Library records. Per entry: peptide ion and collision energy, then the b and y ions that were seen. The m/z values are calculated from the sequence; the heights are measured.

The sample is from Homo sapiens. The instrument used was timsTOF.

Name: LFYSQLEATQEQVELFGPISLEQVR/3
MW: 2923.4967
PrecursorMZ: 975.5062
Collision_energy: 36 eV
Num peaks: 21
402.246 166 y3
471.274 500 y8++
499.785 666 y9++
511.255 190 b4
531.289 476 y4
639.314 262 b5
644.373 172 y5
731.405 172 y6
752.398 470 b6
881.440 630 b7
936.497 339 y16++
941.541 250 y8
952.477 488 b8
998.563 999 y9
1022.539 600 y18++
1087.060 535 y19++
1143.602 565 y20++
1145.631 613 y10
1181.584 422 b10
1258.715 184 y11
1387.758 333 y12

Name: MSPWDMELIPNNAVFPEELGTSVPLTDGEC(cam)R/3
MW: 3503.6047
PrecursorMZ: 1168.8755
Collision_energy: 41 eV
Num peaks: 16
521.214 340 y4
737.288 537 y6
877.322 168 b7
880.412 378 y16++
947.425 260 y8
953.946 281 y17++
990.406 160 b8
1046.494 155 y9
1103.490 999 b9
1201.568 886 y22++
1234.573 327 y11
1258.110 491 y23++
1291.595 260 y12
1314.586 306 b11
1499.666 151 b13
1598.734 243 b14

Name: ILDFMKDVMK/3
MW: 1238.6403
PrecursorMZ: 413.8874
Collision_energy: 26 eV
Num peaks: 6
278.153 315 y2
449.730 999 y7++
489.271 346 b4
492.249 515 y4
620.344 553 y5
1013.479 323 y8

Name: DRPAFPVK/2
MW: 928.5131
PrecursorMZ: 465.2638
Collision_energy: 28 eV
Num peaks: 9
272.135 126 b2
343.234 190 y3
369.188 101 b3
440.225 144 b4
490.302 105 y4
561.340 157 y5
587.294 999 b5
658.392 198 y6
783.415 253 b7

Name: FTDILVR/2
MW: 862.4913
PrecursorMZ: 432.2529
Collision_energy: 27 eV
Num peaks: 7
249.123 136 b2
274.187 197 y2
364.150 124 b3
387.271 151 y3
500.355 540 y4
615.382 999 y5
716.430 822 y6

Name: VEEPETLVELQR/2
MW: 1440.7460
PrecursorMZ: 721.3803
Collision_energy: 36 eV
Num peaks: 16
229.118 182 b2
303.178 265 y2
358.161 695 b3
416.262 255 y3
545.304 325 y4
584.256 210 b5
644.373 999 y5
685.304 234 b6
757.457 475 y6
798.388 154 b7
858.504 140 y7
897.456 189 b8
987.547 409 y8
1084.600 590 y9
1213.642 262 y10
1342.685 122 y11

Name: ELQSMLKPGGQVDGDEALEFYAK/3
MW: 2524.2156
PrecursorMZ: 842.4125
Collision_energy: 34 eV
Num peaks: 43
243.134 330 b2
371.193 321 b3
381.213 355 y3
421.226 524 y7++
458.225 453 b4
528.282 207 y4
543.261 142 y9++
585.303 234 b11++
589.265 361 b5
629.285 259 y11++
634.837 364 b12++
657.324 441 y5
678.820 176 y12++
692.350 197 b13++
702.349 333 b6
720.861 518 b14++
742.849 213 y13++
770.408 530 y6
771.360 197 y14++
778.375 173 b15++
830.444 225 b7
841.445 151 y7
842.896 111 b16++
848.397 478 y16++
878.415 237 b17++
912.444 367 y17++
934.957 204 b18++
968.986 607 y18++
970.488 271 y8
984.518 154 b9
999.478 330 b19++
1034.506 327 y19++
1041.540 133 b10
1078.022 999 y20++
1085.515 247 y9
1142.052 244 y21++
1142.536 237 y10
1154.544 133 b21++
1169.598 191 b11
1198.594 123 y22++
1257.563 336 y11
1356.632 120 y12
1383.694 114 b13

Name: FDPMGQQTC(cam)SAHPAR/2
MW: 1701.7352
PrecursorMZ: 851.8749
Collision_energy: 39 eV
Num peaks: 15
246.156 814 y2
343.209 437 y3
360.155 999 b3
480.268 496 y4
548.217 596 b5
551.305 529 y5
638.337 622 y6
676.276 443 b6
798.368 357 y7
804.334 344 b7
899.415 232 y8
905.382 284 b8
1027.474 522 y9
1212.554 377 y11
1360.541 397 b12

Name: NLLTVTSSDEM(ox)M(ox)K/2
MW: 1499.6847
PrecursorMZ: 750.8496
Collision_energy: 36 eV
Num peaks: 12
294.148 618 y2
341.218 645 b3
442.266 999 b4
642.382 463 b6
685.253 917 y5
772.285 518 y6
859.317 554 y7
960.365 699 y8
1059.433 590 y9
1060.516 572 b10
1160.481 363 y10
1273.565 627 y11

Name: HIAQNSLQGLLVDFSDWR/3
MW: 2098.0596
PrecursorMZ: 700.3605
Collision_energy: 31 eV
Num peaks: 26
251.150 966 b2
322.187 542 b3
361.198 966 y2
446.735 633 b8++
450.246 457 b4
475.246 836 b9++
476.225 189 y3
519.256 777 y8++
531.788 790 b10++
563.257 457 y4
564.289 548 b5
588.330 327 b11++
651.321 575 b6
668.338 816 y11++
710.326 999 y5
764.405 320 b7
825.353 509 y6
892.464 366 b8
924.421 490 y7
949.485 810 b9
1037.505 202 y8
1062.569 529 b10
1150.589 313 y9
1175.653 385 b11
1207.611 444 y10
1335.669 450 y11

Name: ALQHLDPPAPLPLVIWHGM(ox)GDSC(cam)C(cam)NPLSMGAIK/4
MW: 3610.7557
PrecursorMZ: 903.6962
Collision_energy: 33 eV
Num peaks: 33
388.208 755 b7++
388.255 546 y4
408.736 317 y8++
436.735 551 b8++
465.758 531 y9++
472.253 502 b9++
519.296 297 y5
520.780 546 b10++
545.773 370 y10++
563.330 760 b5
577.322 838 b11++
606.328 395 y6
678.357 580 b6
682.390 404 b13++
719.412 609 y7
731.924 531 b14++
775.410 136 b7
788.466 585 b15++
816.465 463 y8
930.508 214 y9
943.500 327 b9
1075.468 604 y19++
1090.538 175 y10
1125.002 468 y20++
1138.088 205 b21++
1153.636 151 b11
1181.544 492 y21++
1181.604 424 b22++
1230.071 999 y22++
1261.620 473 b23++
1286.613 560 y23++
1335.139 414 y24++
1398.656 166 b25++

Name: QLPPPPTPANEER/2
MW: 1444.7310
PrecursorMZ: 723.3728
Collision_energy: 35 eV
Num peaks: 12
242.150 619 b2
304.162 999 y2
339.203 768 b3
436.255 272 b4
533.308 421 b5
715.337 251 y6
816.385 598 y7
913.437 299 y8
1010.490 496 y9
1107.543 598 y10
1142.584 190 b11
1204.596 945 y11

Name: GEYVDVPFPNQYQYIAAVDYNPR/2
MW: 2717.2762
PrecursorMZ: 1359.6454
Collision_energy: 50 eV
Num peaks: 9
564.230 999 b5
663.298 562 b6
664.305 905 y5
760.351 583 b7
763.373 708 y6
834.410 614 y7
905.448 323 y8
907.420 406 b8
1018.532 624 y9

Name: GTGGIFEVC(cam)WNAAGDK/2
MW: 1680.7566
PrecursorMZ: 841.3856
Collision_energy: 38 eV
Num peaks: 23
273.119 366 b4
319.161 294 y3
386.203 999 b5
390.198 339 y4
461.235 300 y5
533.272 380 b6
575.278 333 y6
662.314 311 b7
761.358 672 y7
761.383 116 b8
921.388 421 y8
921.413 99 b9
1020.457 647 y9
1107.493 223 b10
1149.499 239 y10
1221.536 121 b11
1292.573 206 b12
1296.568 231 y11
1409.652 105 y12
1420.631 113 b14
1466.673 138 y13
1523.695 110 y14
1535.658 149 b15